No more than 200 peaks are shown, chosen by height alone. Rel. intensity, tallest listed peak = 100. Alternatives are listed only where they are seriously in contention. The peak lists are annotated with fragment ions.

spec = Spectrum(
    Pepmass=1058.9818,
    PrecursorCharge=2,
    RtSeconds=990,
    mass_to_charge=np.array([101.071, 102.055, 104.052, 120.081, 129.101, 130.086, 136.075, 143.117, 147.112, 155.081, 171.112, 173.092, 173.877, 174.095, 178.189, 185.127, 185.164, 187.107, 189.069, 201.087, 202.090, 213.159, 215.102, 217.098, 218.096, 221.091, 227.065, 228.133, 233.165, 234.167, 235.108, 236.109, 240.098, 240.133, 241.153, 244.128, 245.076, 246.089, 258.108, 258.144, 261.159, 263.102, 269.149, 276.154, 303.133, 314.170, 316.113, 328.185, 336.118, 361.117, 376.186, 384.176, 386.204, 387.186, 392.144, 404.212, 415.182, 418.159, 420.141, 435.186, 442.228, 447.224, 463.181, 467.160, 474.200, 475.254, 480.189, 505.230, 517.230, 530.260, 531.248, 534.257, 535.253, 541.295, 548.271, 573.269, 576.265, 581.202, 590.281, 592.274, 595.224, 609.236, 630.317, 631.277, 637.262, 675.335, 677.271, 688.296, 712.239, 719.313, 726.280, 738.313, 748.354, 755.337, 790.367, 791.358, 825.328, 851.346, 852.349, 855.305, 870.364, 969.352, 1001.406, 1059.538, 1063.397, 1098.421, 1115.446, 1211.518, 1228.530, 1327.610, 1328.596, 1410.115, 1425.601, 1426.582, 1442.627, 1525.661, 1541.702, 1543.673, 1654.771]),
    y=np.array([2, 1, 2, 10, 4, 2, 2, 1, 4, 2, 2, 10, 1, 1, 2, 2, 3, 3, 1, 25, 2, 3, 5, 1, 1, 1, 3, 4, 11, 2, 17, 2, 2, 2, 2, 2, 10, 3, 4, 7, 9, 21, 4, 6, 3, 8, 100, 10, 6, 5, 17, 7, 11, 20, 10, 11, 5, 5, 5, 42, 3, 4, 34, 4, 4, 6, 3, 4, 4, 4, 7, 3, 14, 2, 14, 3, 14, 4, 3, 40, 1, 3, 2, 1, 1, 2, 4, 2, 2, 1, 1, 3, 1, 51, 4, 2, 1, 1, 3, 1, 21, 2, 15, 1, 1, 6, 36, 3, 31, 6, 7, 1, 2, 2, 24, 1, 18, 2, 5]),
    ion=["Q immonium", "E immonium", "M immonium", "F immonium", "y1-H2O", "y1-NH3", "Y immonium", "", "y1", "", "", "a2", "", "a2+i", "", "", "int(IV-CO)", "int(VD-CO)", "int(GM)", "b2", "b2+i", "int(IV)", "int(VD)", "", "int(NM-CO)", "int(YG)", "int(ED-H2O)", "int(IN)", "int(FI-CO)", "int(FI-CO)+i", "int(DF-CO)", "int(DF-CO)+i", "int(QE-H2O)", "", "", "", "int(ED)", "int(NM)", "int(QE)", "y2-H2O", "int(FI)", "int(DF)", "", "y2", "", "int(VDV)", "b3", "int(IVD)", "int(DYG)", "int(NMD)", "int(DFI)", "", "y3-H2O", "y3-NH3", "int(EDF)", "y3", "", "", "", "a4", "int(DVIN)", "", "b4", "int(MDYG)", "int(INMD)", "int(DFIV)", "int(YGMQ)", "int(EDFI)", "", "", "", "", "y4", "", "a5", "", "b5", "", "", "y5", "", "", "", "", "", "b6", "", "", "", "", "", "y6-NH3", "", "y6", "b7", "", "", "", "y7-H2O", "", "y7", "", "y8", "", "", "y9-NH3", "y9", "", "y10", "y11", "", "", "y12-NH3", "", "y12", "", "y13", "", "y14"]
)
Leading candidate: AEDFIVDVINMDYGMQEK (prob. 99%)
Mods: none
Elemental formula: C92H141N21O32S2
Intensity explained: 86%
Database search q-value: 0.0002

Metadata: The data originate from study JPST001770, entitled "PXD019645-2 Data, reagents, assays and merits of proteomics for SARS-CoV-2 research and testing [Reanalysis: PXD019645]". Digested with trypsin. Note that the instrument was Orbitrap Fusion Lumos.